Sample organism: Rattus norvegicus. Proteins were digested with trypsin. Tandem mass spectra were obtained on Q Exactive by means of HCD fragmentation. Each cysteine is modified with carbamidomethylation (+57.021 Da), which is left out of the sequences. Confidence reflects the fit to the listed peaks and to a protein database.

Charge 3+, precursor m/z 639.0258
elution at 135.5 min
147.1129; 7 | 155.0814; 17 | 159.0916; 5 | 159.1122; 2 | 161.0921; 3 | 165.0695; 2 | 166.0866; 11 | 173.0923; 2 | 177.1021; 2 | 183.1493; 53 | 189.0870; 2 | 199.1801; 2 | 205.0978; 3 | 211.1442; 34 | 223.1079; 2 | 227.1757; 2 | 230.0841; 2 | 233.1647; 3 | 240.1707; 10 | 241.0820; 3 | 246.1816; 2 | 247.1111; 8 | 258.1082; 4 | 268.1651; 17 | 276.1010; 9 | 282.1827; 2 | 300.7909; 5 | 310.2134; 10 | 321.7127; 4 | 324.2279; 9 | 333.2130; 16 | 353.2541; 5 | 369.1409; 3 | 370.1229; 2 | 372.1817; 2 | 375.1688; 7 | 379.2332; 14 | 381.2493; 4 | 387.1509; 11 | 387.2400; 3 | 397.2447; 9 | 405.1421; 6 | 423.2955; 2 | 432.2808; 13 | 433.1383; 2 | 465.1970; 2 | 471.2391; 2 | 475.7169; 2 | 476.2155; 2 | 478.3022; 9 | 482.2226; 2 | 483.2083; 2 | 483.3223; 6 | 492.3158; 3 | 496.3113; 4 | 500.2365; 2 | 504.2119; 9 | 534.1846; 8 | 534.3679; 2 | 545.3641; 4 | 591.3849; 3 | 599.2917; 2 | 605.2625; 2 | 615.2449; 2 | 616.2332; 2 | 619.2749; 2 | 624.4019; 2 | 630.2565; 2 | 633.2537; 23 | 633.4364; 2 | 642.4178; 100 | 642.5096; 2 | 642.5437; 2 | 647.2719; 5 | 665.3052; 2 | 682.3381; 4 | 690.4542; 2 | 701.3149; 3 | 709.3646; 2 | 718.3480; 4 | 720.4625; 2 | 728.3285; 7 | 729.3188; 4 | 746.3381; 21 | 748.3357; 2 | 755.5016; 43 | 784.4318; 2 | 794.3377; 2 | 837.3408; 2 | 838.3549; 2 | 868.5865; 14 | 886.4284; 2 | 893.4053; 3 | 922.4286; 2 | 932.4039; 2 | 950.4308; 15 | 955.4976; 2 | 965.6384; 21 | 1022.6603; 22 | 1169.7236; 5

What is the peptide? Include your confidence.
VM[+15.9949]QEEIFGPILPIVSVK
Conf.: very strong, 99%
Alternative assignments: none

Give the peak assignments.
y1+ (147.1129), int. GP (155.0814), int. FG-CO (177.1021), int. PI-CO (183.1493), int. IL-CO (199.1801), int. FG (205.0978), int. PI (211.1442), int. IL (227.1757), y2+ (246.1816), b2+ (247.1111), int. QE (258.1082), int. GPI (268.1651), int. M[+15.9949]Q (276.1010), int. PIV (310.2134), y6++ (321.7127), int. PIL (324.2279), y3+ (333.2130), int. QEE-H2O (369.1409), b3+ (375.1688), int. GPIL (381.2493), int. QEE (387.1509), int. PIVS (397.2447), int. M[+15.9949]QE (405.1421), int. LPIV (423.2955), y4+ (432.2808), a4+ (476.2155), y9++ (483.3223), int. PIVSV (496.3113), int. QEEI (500.2365), b4+ (504.2119), int. M[+15.9949]QEE (534.1846), int. PILPI (534.3679), y5+ (545.3641), a5+ (605.2625), b5-H2O+ (615.2449), b5-NH3+ (616.2332), y6-H2O+ (624.4019), b5+ (633.2537), int. PILPIV (633.4364), y6+ (642.4178), b6-CH4SO+ (682.3381), a6+ (718.3480), b6-H2O+ (728.3285), b6-NH3+ (729.3188), b6+ (746.3381), y7+ (755.5016), y8+ (868.5865), b8-CH4SO+ (886.4284), b7+ (893.4053), a8+ (922.4286), b8+ (950.4308), y9+ (965.6384), y10+ (1022.6603), y11+ (1169.7236)

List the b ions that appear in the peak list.
b2, b3, b4, b5, b6, b7 and b8.